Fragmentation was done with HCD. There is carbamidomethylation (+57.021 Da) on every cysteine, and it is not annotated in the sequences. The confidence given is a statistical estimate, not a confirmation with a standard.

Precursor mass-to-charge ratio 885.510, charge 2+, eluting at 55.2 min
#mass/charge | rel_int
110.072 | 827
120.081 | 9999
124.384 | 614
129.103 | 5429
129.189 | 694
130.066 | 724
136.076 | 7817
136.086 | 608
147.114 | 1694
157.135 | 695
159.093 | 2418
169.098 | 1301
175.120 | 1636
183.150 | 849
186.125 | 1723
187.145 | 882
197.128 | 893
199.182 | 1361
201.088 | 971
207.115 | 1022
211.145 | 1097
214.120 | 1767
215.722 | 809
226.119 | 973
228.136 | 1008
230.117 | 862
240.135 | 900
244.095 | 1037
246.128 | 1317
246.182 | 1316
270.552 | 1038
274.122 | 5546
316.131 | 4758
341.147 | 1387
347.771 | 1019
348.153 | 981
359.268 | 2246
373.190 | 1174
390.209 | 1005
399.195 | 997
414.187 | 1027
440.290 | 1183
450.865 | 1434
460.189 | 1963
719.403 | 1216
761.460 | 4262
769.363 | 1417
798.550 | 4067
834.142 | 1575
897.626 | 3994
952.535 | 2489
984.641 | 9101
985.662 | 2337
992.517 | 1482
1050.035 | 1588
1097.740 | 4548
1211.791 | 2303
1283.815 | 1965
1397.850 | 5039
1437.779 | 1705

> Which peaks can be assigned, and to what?
147.11 = y1 +K | 246.18 = y2 +V | 359.27 = y3 +I | 798.55 = y7 | 897.63 = y8 +V | 984.64 = y9 +S | 1097.74 = y10 +L | 1211.79 = y11 +N | 1397.85 = y13 +DA | 274.12 = b2 +CI | 373.19 = b3 +V | 129.10 = y1-H2O | 769.36 = b7-NH3 | 246.13 = a2 | 440.29 = internal VLNL

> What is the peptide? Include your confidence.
{"CIVDANLSVLNLVIVK": "99%"}

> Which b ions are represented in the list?
b2 and b3.